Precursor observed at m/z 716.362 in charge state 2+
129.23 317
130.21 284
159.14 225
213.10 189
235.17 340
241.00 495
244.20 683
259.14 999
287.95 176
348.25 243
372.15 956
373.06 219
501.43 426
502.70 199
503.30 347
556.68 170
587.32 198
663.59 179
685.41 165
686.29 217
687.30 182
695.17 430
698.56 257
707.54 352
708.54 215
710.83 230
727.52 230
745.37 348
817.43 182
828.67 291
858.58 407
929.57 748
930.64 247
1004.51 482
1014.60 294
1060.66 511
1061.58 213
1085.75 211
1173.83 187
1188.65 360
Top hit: [Carbamyl]-GSALMALEDKEPK (70%)
Observed mass: 1430.709 Da
Peaks accounted for: 244.20 y2, 501.43 y4, 745.37 y6, 858.58 y7, 929.57 y8, 1060.66 y9, 1173.83 y10, 587.32 y10^2+, 259.14 b3, 372.15 b4, 503.30 b5, 1188.65 b11, 129.23 y1-H2O, 727.52 y6-H2O, 707.54 prec-H2O^2+, 373.06 b4 isotope, 930.64 y8 isotope, 1061.58 y9 isotope

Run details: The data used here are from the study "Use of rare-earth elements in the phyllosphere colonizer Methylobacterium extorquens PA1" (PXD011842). The sample material stems from Methylorubrum extorquens PA1. Experimental condition: strain: PA1; material: bacterial cells; setting: in planta (Arabidopsis thaliana phyllosphere). The peptides come from proteins digested with trypsin. Instrument: Orbitrap Fusion, HCD. Fragments were measured at unit resolution, so match them within 0.5 m/z.